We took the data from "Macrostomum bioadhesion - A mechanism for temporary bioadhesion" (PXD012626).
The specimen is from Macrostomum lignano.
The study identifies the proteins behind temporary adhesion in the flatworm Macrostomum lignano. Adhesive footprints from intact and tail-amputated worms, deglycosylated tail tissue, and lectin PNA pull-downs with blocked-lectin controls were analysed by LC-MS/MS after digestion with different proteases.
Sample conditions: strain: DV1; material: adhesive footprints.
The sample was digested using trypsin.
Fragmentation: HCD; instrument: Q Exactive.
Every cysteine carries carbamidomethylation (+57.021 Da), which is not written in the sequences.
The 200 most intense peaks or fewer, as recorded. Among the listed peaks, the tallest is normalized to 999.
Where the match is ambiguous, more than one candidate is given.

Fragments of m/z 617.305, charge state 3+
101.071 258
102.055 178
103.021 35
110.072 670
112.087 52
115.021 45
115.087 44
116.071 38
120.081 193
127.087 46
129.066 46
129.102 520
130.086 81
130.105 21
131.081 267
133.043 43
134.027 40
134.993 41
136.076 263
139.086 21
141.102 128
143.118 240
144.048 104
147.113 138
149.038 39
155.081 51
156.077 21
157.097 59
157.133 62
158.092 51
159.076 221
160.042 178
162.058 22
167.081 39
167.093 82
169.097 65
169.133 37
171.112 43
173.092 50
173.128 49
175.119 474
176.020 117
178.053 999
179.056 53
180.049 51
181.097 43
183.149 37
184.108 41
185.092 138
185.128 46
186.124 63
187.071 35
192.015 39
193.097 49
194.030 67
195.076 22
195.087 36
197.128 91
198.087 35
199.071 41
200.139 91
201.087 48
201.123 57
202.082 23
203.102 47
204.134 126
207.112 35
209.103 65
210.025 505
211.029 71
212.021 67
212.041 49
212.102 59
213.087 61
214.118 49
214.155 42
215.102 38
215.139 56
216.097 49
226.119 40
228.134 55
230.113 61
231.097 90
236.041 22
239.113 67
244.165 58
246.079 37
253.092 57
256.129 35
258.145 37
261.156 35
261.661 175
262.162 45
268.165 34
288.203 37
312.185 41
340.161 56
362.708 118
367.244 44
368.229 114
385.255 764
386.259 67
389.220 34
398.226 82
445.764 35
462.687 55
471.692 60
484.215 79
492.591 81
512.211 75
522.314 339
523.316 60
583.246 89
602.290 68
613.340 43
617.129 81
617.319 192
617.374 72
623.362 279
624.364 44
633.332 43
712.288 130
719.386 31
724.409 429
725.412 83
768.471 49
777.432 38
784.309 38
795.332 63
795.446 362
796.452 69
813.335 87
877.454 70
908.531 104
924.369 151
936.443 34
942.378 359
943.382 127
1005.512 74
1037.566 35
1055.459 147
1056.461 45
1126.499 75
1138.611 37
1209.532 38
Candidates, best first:
* SATDHAETELATTHPIR (99%)
Calculated monoisotopic mass: 1848.8966 Da
Matched intensity: 51%
Cleavages seen: 13 of 16
Order not fixed by the main ion series: S1-A2, T3-H5
Identified fragments:
102.055,imm E
110.072,imm H
112.087,imm R-NH3
131.081,a2
155.081,internal-AT-H2O
157.133,internal-LA-CO
158.092,y1-NH3
159.076,b2
173.092,internal-AT
175.119,y1
185.092,internal-TT-H2O
185.128,internal-LA
201.087,internal-AE
203.102,internal-TT
209.103,internal-HA
213.087,internal-ET-H2O
231.097,internal-ET
239.113,internal-TH
253.092,internal-DH
261.661,y4++
262.162,y4++ M+1
288.203,y2
312.185,y5++
340.161,internal-TTH
362.708,y6++
367.244,y3-H2O
368.229,y3-NH3
385.255,y3
386.259,y3 M+1
389.220,y7-H2O++
398.226,y7++
445.764,y8-H2O++
462.687,b9-H2O++
471.692,b9++
484.215,a5
512.211,b5
522.314,y4
523.316,y4 M+1
583.246,b6
623.362,y5
624.364,y5 M+1
712.288,b7
724.409,y6
725.412,y6 M+1
777.432,y7-H2O
795.332,b8-H2O
795.446,y7
796.452,y7 M+1
813.335,b8
908.531,y8
924.369,b9-H2O
942.378,b9
943.382,b9 M+1
1037.566,y9
1055.459,b10
1056.461,b10 M+1
1126.499,b11
1138.611,y10
1209.532,b12-H2O